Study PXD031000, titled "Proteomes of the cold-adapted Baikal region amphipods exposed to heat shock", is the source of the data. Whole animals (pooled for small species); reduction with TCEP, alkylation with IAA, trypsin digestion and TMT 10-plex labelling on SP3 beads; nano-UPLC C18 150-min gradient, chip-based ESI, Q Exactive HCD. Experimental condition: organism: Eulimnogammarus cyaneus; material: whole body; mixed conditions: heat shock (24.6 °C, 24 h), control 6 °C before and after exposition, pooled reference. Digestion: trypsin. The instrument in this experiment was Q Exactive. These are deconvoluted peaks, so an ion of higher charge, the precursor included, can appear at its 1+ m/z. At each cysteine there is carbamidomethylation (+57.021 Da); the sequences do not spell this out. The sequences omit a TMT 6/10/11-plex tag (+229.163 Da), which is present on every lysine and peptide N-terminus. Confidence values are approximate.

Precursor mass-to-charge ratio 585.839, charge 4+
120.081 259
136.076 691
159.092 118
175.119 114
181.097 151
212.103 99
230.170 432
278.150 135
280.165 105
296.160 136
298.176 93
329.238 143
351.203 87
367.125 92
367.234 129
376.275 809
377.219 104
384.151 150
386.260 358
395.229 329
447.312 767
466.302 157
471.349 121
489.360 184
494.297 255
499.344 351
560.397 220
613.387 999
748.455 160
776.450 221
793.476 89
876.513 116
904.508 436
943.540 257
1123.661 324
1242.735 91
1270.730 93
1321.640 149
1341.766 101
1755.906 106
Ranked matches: {"VGINYQPPTVVPNGDLAK": "99%"}
PTMs: only the fixed ones
Bond coverage: 11 of 17
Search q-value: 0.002
Residues whose order the peaks leave open: T9-V11, P12-D15
Fragment matches: 613.387 [b4], 376.275 [y1], 447.312 [y2], 136.076 [Imm-Y], 904.508 [b6], 230.170 [cleaved tag], 386.260 [b2], 499.344 [b3], 395.229 [internal-PPTV], 1123.661 [y9-H2O], 943.540 [y7], 494.297 [internal-PPTVV], 776.450 [b5], 560.397 [y3], 748.455 [a5], 384.151 [internal-PNGD], 329.238 [b1], 296.160 [internal-PPT], 278.150 [internal-PPT-H2O], 471.349 [a3], 876.513 [a6], 280.165 [internal-PTV-H2O], 212.103 [internal-PN], 298.176 [internal-PTV], 1242.735 [y10]